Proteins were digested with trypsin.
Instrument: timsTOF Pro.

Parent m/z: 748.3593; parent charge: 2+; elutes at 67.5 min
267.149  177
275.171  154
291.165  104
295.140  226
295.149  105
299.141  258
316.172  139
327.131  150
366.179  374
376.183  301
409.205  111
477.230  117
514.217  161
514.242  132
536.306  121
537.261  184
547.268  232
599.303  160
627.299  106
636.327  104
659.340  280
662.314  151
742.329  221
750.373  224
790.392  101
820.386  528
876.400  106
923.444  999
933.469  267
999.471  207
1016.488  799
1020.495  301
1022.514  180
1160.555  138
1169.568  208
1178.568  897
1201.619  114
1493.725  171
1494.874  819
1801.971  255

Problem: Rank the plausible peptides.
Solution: {"YYFVGETVQDFK": "firm"}

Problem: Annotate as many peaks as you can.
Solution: a(2) at 299.141, b(2) at 327.131, y(3) at 409.205, y(4) at 537.261, y(5) at 636.327, y(8) at 923.444, y(9) at 1022.514, y(10) at 1169.568

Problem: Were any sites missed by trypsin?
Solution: No, none.

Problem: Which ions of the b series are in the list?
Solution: b2.